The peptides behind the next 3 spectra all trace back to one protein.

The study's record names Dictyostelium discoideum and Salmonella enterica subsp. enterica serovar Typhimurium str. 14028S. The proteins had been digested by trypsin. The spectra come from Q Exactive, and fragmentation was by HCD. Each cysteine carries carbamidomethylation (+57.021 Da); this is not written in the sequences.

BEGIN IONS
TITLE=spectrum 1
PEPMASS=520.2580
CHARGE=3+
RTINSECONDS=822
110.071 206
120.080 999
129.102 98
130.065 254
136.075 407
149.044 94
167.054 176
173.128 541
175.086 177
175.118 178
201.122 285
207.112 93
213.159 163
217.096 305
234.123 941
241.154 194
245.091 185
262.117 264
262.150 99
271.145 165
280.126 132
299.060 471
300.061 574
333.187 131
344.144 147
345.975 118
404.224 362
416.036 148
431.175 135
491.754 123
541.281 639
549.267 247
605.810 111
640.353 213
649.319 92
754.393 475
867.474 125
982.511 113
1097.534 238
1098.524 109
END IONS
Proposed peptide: NFSLDDINVHAASR
ID confidence: 99%
Interpreted peaks: y1 at 175.118, y2 at 262.150, y3 at 333.187, y4 at 404.224, y5 at 541.281, y5 2+ at 271.145, y6 at 640.353, y7 at 754.393, y8 at 867.474, y9 at 982.511, y9 2+ at 491.754, y10 at 1097.534, y10 2+ at 549.267, y11 2+ at 605.810, b2 at 262.117, b12 2+ at 649.319, b2-NH3 at 245.091, a2 at 234.123, internal-SL-CO at 173.128, internal-SL at 201.122, internal-LDD at 344.144, internal-SLDD at 431.175, immonium H at 110.071, immonium F at 120.080

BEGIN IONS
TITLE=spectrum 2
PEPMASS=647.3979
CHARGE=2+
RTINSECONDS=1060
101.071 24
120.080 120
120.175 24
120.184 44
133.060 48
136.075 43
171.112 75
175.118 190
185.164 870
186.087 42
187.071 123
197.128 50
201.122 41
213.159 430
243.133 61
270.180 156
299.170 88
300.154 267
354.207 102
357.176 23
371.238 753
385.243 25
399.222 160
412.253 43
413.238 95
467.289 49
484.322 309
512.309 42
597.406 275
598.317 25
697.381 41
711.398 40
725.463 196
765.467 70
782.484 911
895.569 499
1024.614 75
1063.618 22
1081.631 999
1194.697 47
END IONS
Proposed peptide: VLGELGQIIPVR
ID confidence: 99%
Interpreted peaks: y1 at 175.118, y3 at 371.238, y4 at 484.322, y5 at 597.406, y6 at 725.463, y7 at 782.484, y8 at 895.569, y9 at 1024.614, y10 at 1081.631, b2 at 213.159, b3 at 270.180, b4 at 399.222, b5 at 512.309, b7 at 697.381, y10-H2O at 1063.618, a2 at 185.164, internal-LG at 171.112, internal-GQ at 186.087, internal-GE at 187.071, internal-PV at 197.128, internal-EL at 243.133, internal-LGQ at 299.170, internal-LGE at 300.154, internal-GELG at 357.176, internal-LGQI at 412.253, internal-LGEL at 413.238, immonium Q at 101.071

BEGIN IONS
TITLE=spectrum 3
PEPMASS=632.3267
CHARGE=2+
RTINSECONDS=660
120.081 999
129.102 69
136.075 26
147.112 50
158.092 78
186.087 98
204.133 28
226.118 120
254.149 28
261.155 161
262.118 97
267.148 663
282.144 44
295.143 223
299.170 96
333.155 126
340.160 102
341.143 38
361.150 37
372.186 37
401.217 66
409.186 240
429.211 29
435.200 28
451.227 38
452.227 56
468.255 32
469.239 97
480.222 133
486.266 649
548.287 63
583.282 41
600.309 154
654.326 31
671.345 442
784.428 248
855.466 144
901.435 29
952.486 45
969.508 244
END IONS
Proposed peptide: FFNAIANPQNK
ID confidence: 99%
Interpreted peaks: y1 at 147.112, y2 at 261.155, y4 at 486.266, y5 at 600.309, y6 at 671.345, y7 at 784.428, y8 at 855.466, y9 at 969.508, b2 at 295.143, b3 at 409.186, b4 at 480.222, y1-H2O at 129.102, y3-NH3 at 372.186, y4-H2O at 468.255, y4-NH3 at 469.239, y5-NH3 at 583.282, y9-NH3 at 952.486, a2 at 267.148, a4 at 452.227, internal-NA-CO at 158.092, internal-NA at 186.087, internal-PQ at 226.118, internal-FN at 262.118, internal-NAI at 299.170, internal-FNA at 333.155, internal-NPQ at 340.160, immonium F at 120.081

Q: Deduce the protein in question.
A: NADH dehydrogenase [ubiquinone] 1 alpha subcomplex subunit 9, mitochondrial (ndufa9, Q559Z0, Dictyostelium discoideum).

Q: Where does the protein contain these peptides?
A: VLGELGQIIPVR (82-93), NFSLDDINVHAASR (124-137), FFNAIANPQNK (346-356).

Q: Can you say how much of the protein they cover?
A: A total of 37 of 356 residues (10%).